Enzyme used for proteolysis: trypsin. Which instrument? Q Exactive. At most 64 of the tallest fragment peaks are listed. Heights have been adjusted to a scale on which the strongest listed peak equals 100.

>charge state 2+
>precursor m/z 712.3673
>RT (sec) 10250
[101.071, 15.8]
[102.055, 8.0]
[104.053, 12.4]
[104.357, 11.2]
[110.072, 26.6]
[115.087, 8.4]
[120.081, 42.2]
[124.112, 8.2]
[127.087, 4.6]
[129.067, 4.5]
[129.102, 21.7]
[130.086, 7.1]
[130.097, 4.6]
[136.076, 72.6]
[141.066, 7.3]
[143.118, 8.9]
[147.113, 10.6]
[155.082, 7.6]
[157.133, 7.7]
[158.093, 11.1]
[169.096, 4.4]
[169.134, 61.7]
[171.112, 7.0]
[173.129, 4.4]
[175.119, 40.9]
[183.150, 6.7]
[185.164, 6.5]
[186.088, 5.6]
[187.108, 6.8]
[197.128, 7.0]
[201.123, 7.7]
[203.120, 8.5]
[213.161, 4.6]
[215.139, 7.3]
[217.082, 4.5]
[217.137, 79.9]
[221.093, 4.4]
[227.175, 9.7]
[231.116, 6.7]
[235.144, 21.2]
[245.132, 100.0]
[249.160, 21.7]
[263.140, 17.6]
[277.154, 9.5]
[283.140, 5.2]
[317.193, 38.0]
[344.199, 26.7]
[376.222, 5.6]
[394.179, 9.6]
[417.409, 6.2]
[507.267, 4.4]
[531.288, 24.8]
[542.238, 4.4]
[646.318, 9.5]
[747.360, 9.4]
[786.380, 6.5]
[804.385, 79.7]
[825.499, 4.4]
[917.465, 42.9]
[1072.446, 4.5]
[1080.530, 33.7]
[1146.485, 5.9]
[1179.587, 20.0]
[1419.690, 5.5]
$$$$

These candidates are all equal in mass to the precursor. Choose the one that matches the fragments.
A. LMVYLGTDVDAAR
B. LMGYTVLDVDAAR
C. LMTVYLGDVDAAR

Final answer: A, LMVYLGTDVDAAR. Matched b and y ions stand at 12 for A, 6 for B and 6 for C.

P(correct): 99%
Assignments: {"b2": 245.13, "a2": 217.14, "y8": 804.39, "Imm-Y": 136.08, "y9": 917.47, "y1": 175.12, "y3": 317.19, "y10": 1080.53, "b3": 344.20, "y5": 531.29, "internal YL-CO": 249.16, "internal VY-CO": 235.14, "y11": 1179.59, "internal VY": 263.14, "Imm-M": 104.05, "y1-NH3": 158.09, "y8-NH3++": 394.18, "internal YL": 277.15, "y6": 646.32, "y7": 747.36, "internal LG-CO": 143.12, "internal MV-CO": 203.12, "internal LG": 171.11, "internal MV": 231.12, "y8-H2O": 786.38, "internal VYL": 376.22, "internal TD": 217.08, "b4": 507.27}